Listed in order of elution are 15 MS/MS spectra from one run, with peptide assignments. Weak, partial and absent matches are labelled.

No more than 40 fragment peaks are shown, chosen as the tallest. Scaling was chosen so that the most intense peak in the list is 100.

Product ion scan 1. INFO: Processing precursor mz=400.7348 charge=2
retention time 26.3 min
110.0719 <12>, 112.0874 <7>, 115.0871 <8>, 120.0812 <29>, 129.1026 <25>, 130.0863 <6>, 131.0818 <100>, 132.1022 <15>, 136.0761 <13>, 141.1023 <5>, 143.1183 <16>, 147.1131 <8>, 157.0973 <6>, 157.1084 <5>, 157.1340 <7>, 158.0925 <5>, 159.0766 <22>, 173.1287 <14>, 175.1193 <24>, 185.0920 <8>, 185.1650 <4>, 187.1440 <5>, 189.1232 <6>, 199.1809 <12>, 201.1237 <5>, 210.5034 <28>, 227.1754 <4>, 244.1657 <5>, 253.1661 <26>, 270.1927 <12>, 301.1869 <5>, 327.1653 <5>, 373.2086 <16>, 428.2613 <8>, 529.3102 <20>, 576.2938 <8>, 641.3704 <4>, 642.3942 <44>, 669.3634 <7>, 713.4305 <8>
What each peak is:
132.1022 → y1
189.1232 → y2
373.2086 → y4
529.3102 → y5
642.3942 → y6
713.4305 → y7
159.0766 → b2
428.2613 → b4
669.3634 → b7
131.0818 → a2
244.1657 → a3
641.3704 → a7
157.0973 → internal-PS-CO
185.0920 → internal-PS
270.1927 → internal-LR
112.0874 → immonium R-NH3
Likeliest peptide: SALRPSGL
Certainty: 0.99
PTMs: none
Elemental formula: C34H61N11O11
Theoretical neutral mass: 799.4552 Da
Error: -0.2 ppm
Bond coverage: 6 of 7
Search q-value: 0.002
Cleavage: one end was not made by the enzyme
Residues the ladder does not order: P5-S6

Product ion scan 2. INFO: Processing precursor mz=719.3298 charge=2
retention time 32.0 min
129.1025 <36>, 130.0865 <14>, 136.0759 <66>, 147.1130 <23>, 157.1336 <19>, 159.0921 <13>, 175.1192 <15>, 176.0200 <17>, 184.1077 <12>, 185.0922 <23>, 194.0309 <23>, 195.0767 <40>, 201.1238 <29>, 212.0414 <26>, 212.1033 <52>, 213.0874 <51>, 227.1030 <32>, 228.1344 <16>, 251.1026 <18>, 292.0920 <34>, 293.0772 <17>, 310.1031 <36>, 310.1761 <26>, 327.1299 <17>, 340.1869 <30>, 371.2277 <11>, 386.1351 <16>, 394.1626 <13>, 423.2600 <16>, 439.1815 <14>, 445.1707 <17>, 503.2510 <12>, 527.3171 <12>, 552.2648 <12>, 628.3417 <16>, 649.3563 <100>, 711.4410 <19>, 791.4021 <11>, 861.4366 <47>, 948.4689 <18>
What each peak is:
147.1130 → y1
310.1761 → y2
423.2600 → y3
649.3563 → y5
861.4366 → y7
948.4689 → y8
212.1033 → b2
327.1299 → b3
129.1025 → y1-H2O
130.0865 → y1-NH3
195.0767 → b2-NH3
310.1031 → b3-NH3
184.1077 → a2
185.0922 → internal-SP
213.0874 → internal-PD
227.1030 → internal-PE
251.1026 → internal-YS
340.1869 → internal-PEL
439.1815 → internal-PDPE
503.2510 → internal-PELY
552.2648 → internal-PDPEL
136.0759 → immonium Y
Likeliest peptide: NPDYSPDPELYK
Certainty: 0.99
PTMs: none
Elemental formula: C65H92N14O23
Theoretical neutral mass: 1436.6460 Da
Error: -0.6 ppm
Bond coverage: 8 of 11
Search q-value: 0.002
Cleavage: one end was not made by the enzyme
Residues the ladder does not order: N1-P2, P6-D7, P8-E9

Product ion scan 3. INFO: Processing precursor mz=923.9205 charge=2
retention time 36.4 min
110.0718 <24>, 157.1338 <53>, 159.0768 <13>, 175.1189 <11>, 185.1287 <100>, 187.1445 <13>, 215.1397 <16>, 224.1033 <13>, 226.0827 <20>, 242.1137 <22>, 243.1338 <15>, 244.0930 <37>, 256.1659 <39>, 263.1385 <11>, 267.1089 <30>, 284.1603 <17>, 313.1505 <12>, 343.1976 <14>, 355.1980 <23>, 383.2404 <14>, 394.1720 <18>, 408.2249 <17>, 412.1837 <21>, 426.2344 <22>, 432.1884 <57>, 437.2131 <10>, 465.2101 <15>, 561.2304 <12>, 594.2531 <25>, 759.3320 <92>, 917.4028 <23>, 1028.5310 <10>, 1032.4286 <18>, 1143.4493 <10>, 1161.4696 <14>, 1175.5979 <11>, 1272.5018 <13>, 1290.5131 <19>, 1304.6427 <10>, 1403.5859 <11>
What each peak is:
432.1884 → y3
561.2304 → y4
759.3320 → y6
917.4028 → y8
1032.4286 → y9
1161.4696 → y10
1290.5131 → y11
1403.5859 → y12
185.1287 → b2
256.1659 → b3
343.1976 → b4
1272.5018 → y11-H2O
426.2344 → b5-H2O
157.1338 → a2
159.0768 → internal-AS
187.1445 → internal-TL-CO
215.1397 → internal-TL
243.1338 → internal-LE
267.1089 → internal-EH
465.2101 → internal-PTEH
594.2531 → internal-PTEHE
110.0718 → immonium H
Likeliest peptide: LAASTLEEDGTPTEHEF
Certainty: 0.99
PTMs: none
Elemental formula: C79H119N19O32
Theoretical neutral mass: 1845.8269 Da
Error: -0.2 ppm
Bond coverage: 11 of 16
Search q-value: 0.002
Cleavage: one end was not made by the enzyme
Residues the ladder does not order: L1-A2, G10-T11, P12-T13, H15-F17

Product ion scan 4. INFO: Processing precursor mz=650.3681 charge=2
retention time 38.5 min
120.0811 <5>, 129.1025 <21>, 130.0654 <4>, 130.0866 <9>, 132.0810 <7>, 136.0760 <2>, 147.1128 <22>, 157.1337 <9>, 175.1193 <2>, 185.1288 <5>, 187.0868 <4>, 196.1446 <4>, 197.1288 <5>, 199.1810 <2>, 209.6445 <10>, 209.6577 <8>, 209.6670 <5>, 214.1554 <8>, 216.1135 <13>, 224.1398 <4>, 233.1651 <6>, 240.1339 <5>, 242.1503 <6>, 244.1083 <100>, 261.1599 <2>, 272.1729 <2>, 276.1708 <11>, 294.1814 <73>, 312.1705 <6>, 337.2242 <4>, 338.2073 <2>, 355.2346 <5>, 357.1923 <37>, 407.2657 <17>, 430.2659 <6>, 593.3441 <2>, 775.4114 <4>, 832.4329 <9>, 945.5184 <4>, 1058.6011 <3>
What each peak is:
175.1193 → y1
272.1729 → y2
775.4114 → y7
832.4329 → y8
945.5184 → y9
1058.6011 → y10
242.1503 → b2
355.2346 → b3
224.1398 → b2-H2O
337.2242 → b3-H2O
338.2073 → b3-NH3
214.1554 → a2
136.0760 → immonium Y
Likeliest peptide: QLLLGPAYATPR
Certainty: 0.75

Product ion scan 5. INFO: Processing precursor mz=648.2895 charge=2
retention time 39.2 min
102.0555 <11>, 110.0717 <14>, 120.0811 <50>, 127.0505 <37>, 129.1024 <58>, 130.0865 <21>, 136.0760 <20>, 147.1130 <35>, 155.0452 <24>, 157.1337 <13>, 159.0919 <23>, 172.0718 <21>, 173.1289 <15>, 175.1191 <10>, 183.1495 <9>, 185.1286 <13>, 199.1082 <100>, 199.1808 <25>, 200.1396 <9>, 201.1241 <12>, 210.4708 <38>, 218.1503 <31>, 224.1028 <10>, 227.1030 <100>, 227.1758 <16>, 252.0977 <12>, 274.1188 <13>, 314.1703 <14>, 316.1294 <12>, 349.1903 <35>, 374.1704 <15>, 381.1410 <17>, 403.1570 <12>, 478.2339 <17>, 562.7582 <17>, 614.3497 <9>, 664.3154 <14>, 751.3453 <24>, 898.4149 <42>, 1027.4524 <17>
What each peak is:
147.1130 → y1
218.1503 → y2
349.1903 → y3
478.2339 → y4
664.3154 → y5
751.3453 → y6
898.4149 → y7
1027.4524 → y8
562.7582 → y9 2+
172.0718 → b2
129.1024 → y1-H2O
130.0865 → y1-NH3
200.1396 → y2-H2O
201.1241 → y2-NH3
155.0452 → b2-NH3
252.0977 → b3-NH3
381.1410 → b4-NH3
199.1082 → internal-PE-CO
227.1030 → internal-PE
274.1188 → internal-SW
316.1294 → internal-WE
374.1704 → internal-PEF
102.0555 → immonium E
120.0811 → immonium F
159.0919 → immonium W
Likeliest peptide: GNPEFSWEMAK
Certainty: 0.99
PTMs: none
Elemental formula: C58H82N14O18S
Theoretical neutral mass: 1294.5652 Da
Error: -0.6 ppm
Bond coverage: 9 of 10
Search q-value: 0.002
Cleavage: one end was not made by the enzyme
Residues the ladder does not order: G1-N2

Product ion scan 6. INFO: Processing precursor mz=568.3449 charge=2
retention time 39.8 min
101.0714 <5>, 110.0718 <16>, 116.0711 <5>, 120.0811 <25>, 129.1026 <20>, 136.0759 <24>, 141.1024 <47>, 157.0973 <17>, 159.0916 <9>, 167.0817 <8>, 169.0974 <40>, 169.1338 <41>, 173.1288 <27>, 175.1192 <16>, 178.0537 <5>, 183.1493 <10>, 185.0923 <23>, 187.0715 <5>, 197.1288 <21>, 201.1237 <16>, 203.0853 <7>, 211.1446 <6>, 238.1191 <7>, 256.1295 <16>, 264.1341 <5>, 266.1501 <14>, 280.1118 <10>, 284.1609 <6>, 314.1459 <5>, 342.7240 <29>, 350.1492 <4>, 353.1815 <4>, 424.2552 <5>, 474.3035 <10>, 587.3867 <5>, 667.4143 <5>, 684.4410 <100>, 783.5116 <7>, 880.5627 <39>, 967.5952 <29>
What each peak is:
175.1192 → y1
474.3035 → y4
587.3867 → y5
684.4410 → y6
342.7240 → y6 2+
783.5116 → y7
880.5627 → y8
967.5952 → y9
169.0974 → b2
256.1295 → b3
353.1815 → b4
667.4143 → y6-NH3
238.1191 → b3-H2O
141.1024 → a2
157.0973 → internal-PS-CO
167.0817 → internal-PS-H2O
169.1338 → internal-PV-CO
173.1288 → internal-LS-CO
183.1493 → internal-PL-CO
185.0923 → internal-PS
197.1288 → internal-PV
201.1237 → internal-LS
211.1446 → internal-PL
266.1501 → internal-SPV-H2O
284.1609 → internal-SPV
Likeliest peptide: APSPVPLSLVR
Certainty: 0.99
PTMs: none
Elemental formula: C52H90N14O14
Theoretical neutral mass: 1134.6761 Da
Error: -0.7 ppm
Bond coverage: 7 of 10
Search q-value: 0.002
Cleavage: one end was not made by the enzyme
Residues the ladder does not order: A1-P2, S8-V10

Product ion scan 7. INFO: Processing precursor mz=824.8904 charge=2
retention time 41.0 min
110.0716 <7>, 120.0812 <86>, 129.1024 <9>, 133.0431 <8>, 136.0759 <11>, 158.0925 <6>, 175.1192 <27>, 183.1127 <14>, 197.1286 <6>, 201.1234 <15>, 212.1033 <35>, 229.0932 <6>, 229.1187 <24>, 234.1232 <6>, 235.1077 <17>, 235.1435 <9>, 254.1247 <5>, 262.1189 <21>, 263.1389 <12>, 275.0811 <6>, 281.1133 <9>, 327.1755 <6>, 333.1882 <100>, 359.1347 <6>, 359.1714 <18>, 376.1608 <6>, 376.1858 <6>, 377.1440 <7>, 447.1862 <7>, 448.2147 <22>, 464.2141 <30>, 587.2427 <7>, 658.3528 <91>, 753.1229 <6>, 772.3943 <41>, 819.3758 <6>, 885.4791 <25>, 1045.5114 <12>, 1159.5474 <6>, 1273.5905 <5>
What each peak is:
175.1192 → y1
333.1882 → y3
448.2147 → y4
658.3528 → y6
772.3943 → y7
885.4791 → y8
1045.5114 → y9
1159.5474 → y10
1273.5905 → y11
229.1187 → b2
376.1858 → b3
158.0925 → y1-NH3
587.2427 → b5-NH3
201.1234 → a2
212.1033 → internal-NP
229.0932 → internal-NN
234.1232 → internal-FN-CO
262.1189 → internal-FN
275.0811 → internal-NC(cam)
376.1608 → internal-FNN
377.1440 → internal-DFN
120.0812 → immonium F
133.0431 → immonium C(cam)
Likeliest peptide: IDFNNC(cam)LNPIDGTR
Certainty: 0.99
PTMs: carbamidomethylation on C6
Elemental formula: C69H109N21O24S
Theoretical neutral mass: 1647.7675 Da
Error: -0.8 ppm
Bond coverage: 10 of 13
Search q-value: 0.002
Cleavage: one end was not made by the enzyme
Residues the ladder does not order: I1-D2, P9-I10, G12-T13

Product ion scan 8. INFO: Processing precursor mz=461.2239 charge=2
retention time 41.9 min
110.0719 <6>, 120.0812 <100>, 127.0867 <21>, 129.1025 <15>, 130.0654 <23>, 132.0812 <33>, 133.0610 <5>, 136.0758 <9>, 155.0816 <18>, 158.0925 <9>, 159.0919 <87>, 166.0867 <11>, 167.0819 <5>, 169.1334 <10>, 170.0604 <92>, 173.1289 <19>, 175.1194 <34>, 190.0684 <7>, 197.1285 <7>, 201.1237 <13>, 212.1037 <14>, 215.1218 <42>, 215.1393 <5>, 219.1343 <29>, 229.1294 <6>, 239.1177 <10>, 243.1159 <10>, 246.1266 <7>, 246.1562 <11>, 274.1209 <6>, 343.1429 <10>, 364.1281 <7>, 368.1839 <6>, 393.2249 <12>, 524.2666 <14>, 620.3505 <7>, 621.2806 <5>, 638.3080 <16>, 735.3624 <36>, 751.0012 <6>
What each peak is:
175.1194 → y1
246.1562 → y2
393.2249 → y3
524.2666 → y4
638.3080 → y5
735.3624 → y6
368.1839 → y6 2+
158.0925 → y1-NH3
229.1294 → y2-NH3
621.2806 → y5-NH3
212.1037 → internal-PN
343.1429 → internal-PNM
120.0812 → immonium F
159.0919 → immonium W
Likeliest peptide: WPNMFAR
Certainty: 0.99
PTMs: none
Elemental formula: C43H60N12O9S
Theoretical neutral mass: 920.4327 Da
Error: +0.6 ppm
Bond coverage: 6 of 6
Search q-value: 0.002
Cleavage: one end was not made by the enzyme
Residues the ladder does not order: none

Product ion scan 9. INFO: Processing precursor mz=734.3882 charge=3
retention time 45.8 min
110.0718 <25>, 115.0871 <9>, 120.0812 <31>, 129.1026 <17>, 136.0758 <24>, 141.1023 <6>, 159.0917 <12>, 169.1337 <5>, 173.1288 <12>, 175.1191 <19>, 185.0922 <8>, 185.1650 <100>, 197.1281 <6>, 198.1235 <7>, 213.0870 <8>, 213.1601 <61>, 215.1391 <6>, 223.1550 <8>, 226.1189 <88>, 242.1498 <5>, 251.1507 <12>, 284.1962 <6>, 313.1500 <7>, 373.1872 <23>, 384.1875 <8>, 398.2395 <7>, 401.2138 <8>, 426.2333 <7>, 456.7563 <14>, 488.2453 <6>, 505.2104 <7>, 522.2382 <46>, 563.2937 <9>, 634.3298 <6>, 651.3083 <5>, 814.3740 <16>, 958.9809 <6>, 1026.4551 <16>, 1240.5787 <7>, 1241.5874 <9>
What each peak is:
175.1191 → y1
401.2138 → y3
488.2453 → y4
651.3083 → y5
814.3740 → y6
1026.4551 → y8
1240.5787 → y10
213.1601 → b2
284.1962 → b3
384.1875 → y3-NH3
505.2104 → y8-NH3 2+
185.1650 → a2
185.0922 → internal-PS
197.1281 → internal-IT-H2O
213.0870 → internal-PD
215.1391 → internal-IT
223.1550 → internal-IH-CO
242.1498 → internal-AGI
251.1507 → internal-IH
313.1500 → internal-PSAG
426.2333 → internal-PSAGI
563.2937 → internal-PSAGIH
110.0718 → immonium H
136.0758 → immonium Y
1241.5874 → y10 iso1
Likeliest peptide: IVAPSAGIHITLPDYYSPER with an M+2 precursor
Certainty: 0.90
PTMs: none
Elemental formula: C101H155N25O30
Theoretical neutral mass: 2198.1372 Da
Bond coverage: 9 of 19
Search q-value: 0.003
Residues the ladder does not order: I1-V2, P4-I10, T11-L12, P13-D14, P18-E19

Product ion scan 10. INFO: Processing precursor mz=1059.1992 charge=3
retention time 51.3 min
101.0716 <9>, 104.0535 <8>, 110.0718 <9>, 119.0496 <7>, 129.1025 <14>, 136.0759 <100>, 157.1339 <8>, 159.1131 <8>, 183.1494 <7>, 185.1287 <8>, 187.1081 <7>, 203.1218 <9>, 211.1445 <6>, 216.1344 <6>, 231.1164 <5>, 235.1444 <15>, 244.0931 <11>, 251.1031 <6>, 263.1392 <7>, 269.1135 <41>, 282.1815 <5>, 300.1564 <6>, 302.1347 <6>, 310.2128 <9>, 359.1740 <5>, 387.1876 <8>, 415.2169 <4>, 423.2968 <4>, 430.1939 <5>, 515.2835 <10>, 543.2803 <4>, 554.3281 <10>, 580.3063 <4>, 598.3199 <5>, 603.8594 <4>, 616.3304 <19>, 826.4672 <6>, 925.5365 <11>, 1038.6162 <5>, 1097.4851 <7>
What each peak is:
269.1135 → y2
185.1287 → b2
300.1564 → b3
387.1876 → b4
515.2835 → b5
616.3304 → b6
826.4672 → b8
925.5365 → b9
1038.6162 → b10
251.1031 → y2-H2O
598.3199 → b6-H2O
554.3281 → b11-H2O 2+
603.8594 → b12-H2O 2+
157.1339 → a2
159.1131 → internal-SV-CO
183.1494 → internal-PI-CO
187.1081 → internal-SV
203.1218 → internal-MV-CO
211.1445 → internal-PI
216.1344 → internal-SK
231.1164 → internal-MV
235.1444 → internal-VY-CO
244.0931 → internal-DQ
263.1392 → internal-VY
302.1347 → internal-SVD
310.2128 → internal-PIV
359.1740 → internal-VQM
415.2169 → internal-LSVD
423.2968 → internal-PIVL
430.1939 → internal-SVDQ
101.0716 → immonium Q
104.0535 → immonium M
110.0718 → immonium H
136.0759 → immonium Y
Likeliest peptide: LADSKTPIVLSVDQIGEDSSVAHSVQMVYS
Certainty: 0.90
PTMs: none
Elemental formula: C137H223N35O49S
Theoretical neutral mass: 3174.5755 Da
Error: +0.1 ppm
Bond coverage: 9 of 29
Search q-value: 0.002
Cleavage: one end was not made by the enzyme
Residues the ladder does not order: L1-A2, P7-I8, S11-V28, Y29-S30

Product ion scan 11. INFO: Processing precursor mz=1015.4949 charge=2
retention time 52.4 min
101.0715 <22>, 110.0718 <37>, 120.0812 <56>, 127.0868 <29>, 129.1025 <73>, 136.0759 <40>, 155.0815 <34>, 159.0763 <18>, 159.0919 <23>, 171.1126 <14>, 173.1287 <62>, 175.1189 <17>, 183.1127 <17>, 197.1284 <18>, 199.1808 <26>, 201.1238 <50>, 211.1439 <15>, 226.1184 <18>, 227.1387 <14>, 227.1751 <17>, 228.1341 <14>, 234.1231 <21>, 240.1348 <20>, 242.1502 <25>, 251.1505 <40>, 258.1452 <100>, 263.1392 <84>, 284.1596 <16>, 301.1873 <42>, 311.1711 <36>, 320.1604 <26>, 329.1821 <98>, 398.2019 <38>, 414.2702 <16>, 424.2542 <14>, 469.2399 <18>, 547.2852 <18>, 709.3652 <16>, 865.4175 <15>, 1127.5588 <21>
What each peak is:
263.1392 → y2
320.1604 → y3
709.3652 → y6
1127.5588 → y10
201.1238 → b2
258.1452 → b3
329.1821 → b4
183.1127 → b2-H2O
240.1348 → b3-H2O
311.1711 → b4-H2O
424.2542 → b5-H2O
173.1287 → a2
301.1873 → a4
127.0868 → internal-GP-CO
155.0815 → internal-GP
159.0763 → internal-SA
171.1126 → internal-LG
242.1502 → internal-LGA
547.2852 → internal-PSSFK
120.0812 → immonium F
Likeliest peptide: SLGAISASTDPSSFKNFGPF
Certainty: 0.90
PTMs: none
Elemental formula: C92H136N22O30
Theoretical neutral mass: 2028.9793 Da
Error: -2.0 ppm
Bond coverage: 7 of 19
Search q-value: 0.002
Cleavage: one end was not made by the enzyme
Residues the ladder does not order: S1-L2, I5-D10, P11-F14, K15-F17, P19-F20

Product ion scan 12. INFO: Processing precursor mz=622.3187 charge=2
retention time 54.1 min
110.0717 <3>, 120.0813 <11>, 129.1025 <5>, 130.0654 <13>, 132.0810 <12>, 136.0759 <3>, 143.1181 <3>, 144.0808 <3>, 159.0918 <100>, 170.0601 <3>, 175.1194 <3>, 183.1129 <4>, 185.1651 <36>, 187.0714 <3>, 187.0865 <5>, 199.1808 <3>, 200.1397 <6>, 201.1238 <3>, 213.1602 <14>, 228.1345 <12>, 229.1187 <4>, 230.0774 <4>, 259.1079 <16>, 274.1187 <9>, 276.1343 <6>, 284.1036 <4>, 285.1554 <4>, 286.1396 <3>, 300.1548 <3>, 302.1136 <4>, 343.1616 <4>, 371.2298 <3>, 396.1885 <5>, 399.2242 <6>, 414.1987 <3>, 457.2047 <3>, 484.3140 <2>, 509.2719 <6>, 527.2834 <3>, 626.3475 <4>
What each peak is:
276.1343 → y2
213.1602 → b2
399.2242 → b4
626.3475 → b6
185.1651 → a2
371.2298 → a4
187.0714 → internal-EG
200.1397 → internal-LN-CO
201.1238 → internal-VE-CO
228.1345 → internal-LN
229.1187 → internal-VE
230.0774 → internal-ND
274.1187 → internal-DW-CO
285.1554 → internal-GLN
286.1396 → internal-VEG
300.1548 → internal-EGL
302.1136 → internal-DW
343.1616 → internal-LND
414.1987 → internal-EGLN
457.2047 → internal-NLND
159.0918 → immonium W
Likeliest peptide: IVEGLNLNDWA
Certainty: 0.60

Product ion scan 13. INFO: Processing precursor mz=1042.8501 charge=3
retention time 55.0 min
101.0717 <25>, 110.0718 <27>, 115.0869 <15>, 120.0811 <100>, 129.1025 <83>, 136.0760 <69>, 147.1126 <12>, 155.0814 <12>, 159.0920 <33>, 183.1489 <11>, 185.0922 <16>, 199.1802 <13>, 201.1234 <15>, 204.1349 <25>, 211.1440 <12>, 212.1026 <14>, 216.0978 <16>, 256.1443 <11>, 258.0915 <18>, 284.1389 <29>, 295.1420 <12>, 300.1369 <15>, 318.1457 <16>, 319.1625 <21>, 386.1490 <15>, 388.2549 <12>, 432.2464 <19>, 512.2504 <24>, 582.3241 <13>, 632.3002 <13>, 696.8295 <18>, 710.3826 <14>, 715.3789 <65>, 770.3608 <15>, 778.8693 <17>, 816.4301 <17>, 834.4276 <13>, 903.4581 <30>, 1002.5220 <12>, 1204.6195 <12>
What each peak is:
147.1126 → y1
834.4276 → y9
318.1457 → b3
129.1025 → y1-H2O
201.1234 → y2-NH3
816.4301 → y9-H2O
300.1369 → b3-H2O
120.0811 → immonium F
159.0920 → immonium W
Likeliest peptide: MSVLWEKGVETGILDPC(cam)Q(deam)FVAATSTNAAK with an M+2 precursor
Certainty: 0.50

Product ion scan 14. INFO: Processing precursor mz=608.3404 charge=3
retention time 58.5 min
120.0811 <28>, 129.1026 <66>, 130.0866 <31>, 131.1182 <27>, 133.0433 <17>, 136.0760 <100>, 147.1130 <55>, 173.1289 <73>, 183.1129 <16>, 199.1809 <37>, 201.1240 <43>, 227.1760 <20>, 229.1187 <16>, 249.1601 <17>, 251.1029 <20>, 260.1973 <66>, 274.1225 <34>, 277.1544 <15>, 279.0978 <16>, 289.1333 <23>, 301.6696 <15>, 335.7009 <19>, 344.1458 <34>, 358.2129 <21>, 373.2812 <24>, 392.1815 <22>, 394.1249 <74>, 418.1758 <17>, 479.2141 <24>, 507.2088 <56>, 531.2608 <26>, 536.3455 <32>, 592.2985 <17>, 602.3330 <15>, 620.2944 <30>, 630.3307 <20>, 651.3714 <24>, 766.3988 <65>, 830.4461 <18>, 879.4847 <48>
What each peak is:
147.1130 → y1
260.1973 → y2
373.2812 → y3
536.3455 → y4
651.3714 → y5
766.3988 → y6
879.4847 → y7
274.1225 → b2
531.2608 → b4
630.3307 → b5
830.4461 → b7
129.1026 → y1-H2O
130.0866 → y1-NH3
602.3330 → p-NH3 3+
173.1289 → internal-LS-CO
183.1129 → internal-LS-H2O
199.1809 → internal-LL-CO
201.1240 → internal-LS
227.1760 → internal-LL
229.1187 → internal-EV
249.1601 → internal-YL-CO
251.1029 → internal-DY-CO
277.1544 → internal-YL
279.0978 → internal-DY
289.1333 → internal-C(cam)K
344.1458 → internal-LDD
392.1815 → internal-DYL
394.1249 → internal-DDY
418.1758 → internal-C(cam)KE
507.2088 → internal-LDDY
133.0433 → immonium C(cam)
136.0760 → immonium Y
Likeliest peptide: IC(cam)KEVLSLLDDYLIK with an M+1 precursor
Certainty: 0.99
PTMs: carbamidomethylation on C2
Elemental formula: C83H140N18O25S
Theoretical neutral mass: 1820.9958 Da
Bond coverage: 11 of 14
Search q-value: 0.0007
Residues the ladder does not order: I1-C2, K3-E4, L6-S7

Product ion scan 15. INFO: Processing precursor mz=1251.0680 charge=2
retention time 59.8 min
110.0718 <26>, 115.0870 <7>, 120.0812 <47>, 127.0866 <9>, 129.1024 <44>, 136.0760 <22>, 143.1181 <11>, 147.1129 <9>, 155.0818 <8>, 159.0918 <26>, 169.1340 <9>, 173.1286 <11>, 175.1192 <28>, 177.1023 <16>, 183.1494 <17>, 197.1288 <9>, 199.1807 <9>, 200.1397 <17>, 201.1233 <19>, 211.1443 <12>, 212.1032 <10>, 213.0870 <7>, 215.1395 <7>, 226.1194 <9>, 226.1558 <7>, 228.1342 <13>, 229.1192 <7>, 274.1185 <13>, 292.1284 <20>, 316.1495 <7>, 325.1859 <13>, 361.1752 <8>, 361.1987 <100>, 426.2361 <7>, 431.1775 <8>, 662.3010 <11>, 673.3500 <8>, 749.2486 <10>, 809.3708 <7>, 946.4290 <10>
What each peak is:
175.1192 → y1
361.1987 → y2
662.3010 → y4
809.3708 → y5
946.4290 → y6
292.1284 → b3
274.1185 → b3-H2O
177.1023 → a2
173.1286 → internal-SL-CO
200.1397 → internal-LN-CO
201.1233 → internal-SL
228.1342 → internal-LN
229.1192 → internal-LD
316.1495 → internal-SLD
431.1775 → internal-SLDD
110.0718 → immonium H
120.0812 → immonium F
136.0760 → immonium Y
159.0918 → immonium W
Likeliest peptide: GFSLDDLNAGGYGSSLHFWDWR with an M+1 precursor
Certainty: 0.85
PTMs: none
Elemental formula: C115H154N30O34
Theoretical neutral mass: 2499.1244 Da
Bond coverage: 6 of 21
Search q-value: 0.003
Residues the ladder does not order: G1-S3, L4-L16, W19-D20

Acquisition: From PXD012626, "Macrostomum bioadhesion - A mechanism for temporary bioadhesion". Organism of origin: Macrostomum lignano. The sample: strain: DV1. For digestion, trypsin was used. MS instrument: Q Exactive | fragmentation: HCD.